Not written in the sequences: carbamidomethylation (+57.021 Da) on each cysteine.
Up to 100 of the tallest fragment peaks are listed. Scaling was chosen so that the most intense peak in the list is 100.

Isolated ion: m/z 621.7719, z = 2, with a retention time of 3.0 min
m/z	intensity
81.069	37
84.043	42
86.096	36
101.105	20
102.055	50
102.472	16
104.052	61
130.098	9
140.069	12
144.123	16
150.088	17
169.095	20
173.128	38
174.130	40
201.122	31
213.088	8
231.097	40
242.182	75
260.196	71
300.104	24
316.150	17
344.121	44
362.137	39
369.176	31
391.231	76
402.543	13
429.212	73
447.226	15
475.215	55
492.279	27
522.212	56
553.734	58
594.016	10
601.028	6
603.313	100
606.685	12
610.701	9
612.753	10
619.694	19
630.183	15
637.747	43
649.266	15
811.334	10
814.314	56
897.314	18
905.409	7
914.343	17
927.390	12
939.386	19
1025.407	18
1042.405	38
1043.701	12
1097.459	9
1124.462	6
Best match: TVDLNNCQEK + a sodium ion in place of a proton (+21.982 Da) (site open), probability 40%
Explained peaks:
84.043 Imm-Q-NH3
86.096 Imm-L/I
173.128 a2+
201.122 b2+
316.150 b3+
612.753 p-H2O++
814.314 y6+
927.390 y7+
1025.407 y8-NH3+
1042.405 y8+
1124.462 y9-NH3+

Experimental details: The protease here was trypsin. Fragmentation type: CID.